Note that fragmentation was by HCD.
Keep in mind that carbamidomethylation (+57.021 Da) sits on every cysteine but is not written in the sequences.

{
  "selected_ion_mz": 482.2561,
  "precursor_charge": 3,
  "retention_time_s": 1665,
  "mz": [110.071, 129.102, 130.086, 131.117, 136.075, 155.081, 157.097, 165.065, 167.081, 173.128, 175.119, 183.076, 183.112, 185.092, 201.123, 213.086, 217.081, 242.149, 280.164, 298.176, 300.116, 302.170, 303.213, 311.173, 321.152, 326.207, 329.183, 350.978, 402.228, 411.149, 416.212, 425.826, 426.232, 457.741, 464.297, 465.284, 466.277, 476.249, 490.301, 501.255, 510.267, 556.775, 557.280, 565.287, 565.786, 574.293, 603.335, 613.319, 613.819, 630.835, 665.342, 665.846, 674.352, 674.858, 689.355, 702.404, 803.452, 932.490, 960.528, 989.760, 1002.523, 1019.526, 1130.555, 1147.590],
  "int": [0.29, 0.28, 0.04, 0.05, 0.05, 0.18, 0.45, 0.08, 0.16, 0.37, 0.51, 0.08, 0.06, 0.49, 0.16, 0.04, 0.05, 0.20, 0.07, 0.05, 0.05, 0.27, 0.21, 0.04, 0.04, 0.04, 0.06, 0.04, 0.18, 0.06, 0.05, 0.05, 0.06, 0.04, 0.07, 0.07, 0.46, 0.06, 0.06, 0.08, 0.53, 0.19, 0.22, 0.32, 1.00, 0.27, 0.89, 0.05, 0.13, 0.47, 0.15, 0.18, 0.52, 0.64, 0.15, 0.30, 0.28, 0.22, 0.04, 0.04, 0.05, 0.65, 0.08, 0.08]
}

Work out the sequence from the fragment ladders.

The precursor m/z of 482.2561 at charge 3+ translates to a neutral mass of 1443.746 Da.

y series, read from the C-terminus, starting from water plus a proton (19.018):
y1 175.119: +156.101 = R
y2 303.213: +128.094 = K
y3 466.277: +163.064 = Y
y4 603.335: +137.058 = H
y5 702.404: +99.069 = V
y6 803.452: +101.048 = T
y7 932.490: +129.038 = E
y8 1019.526: +87.036 = S
y9 1147.590: +128.064 = Q
Step from the final y ion to the whole peptide (MH+): 297.16 = unidentified residues

In the b series, reading runs from the N-terminus and begins at a proton (1.007):
b2 185.092: +184.085 = tentatively P + S, order unknown
b3 298.176: +113.084 = L/I
b4 426.232: +128.056 = Q

These steps get as far as [184.085 Da]LQSETVHYKR, leaving the gaps open. L stands for leucine or isoleucine, which have the same mass.

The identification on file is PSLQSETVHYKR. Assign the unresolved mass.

PS weighs 184.085, for the gap of 184.085.
Its calculated mass is 1443.747 Da, and the precursor gives 1443.746.

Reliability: 0.99
Marked peaks: 110.071 (immonium H) | 136.075 (immonium Y) | 157.097 (a(2)) | 167.081 (b(2)-H2O) | 173.128 (int. SL-CO) | 175.119 (y(1)) | 183.112 (int. SL-H2O) | 185.092 (b(2)) | 201.123 (int. SL) | 217.081 (int. SE) | 242.149 (int. LQ) | 280.164 (b(3)-H2O) | 298.176 (b(3)) | 302.170 (y(4)(2+)) | 303.213 (y(2)) | 311.173 (int. SLQ-H2O) | 329.183 (int. SLQ) | 402.228 (y(6)(2+)) | 416.212 (int. SLQS) | 426.232 (b(4)) | 457.741 (y(7)-H2O(2+)) | 466.277 (y(3)) | 476.249 (precursor-H2O(3+)) | 510.267 (y(8)(2+)) | 565.287 (y(9)-H2O(2+)) | 565.786 (y(9)-NH3(2+)) | 574.293 (y(9)(2+)) | 603.335 (y(4)) | 630.835 (y(10)(2+)) | 665.342 (y(11)-H2O(2+)) | 665.846 (y(11)-NH3(2+)) | 674.352 (y(11)(2+)) | 674.858 (y(11)(2+) iso1) | 702.404 (y(5)) | 803.452 (y(6)) | 932.490 (y(7)) | 1019.526 (y(8)) | 1130.555 (y(9)-NH3) | 1147.590 (y(9))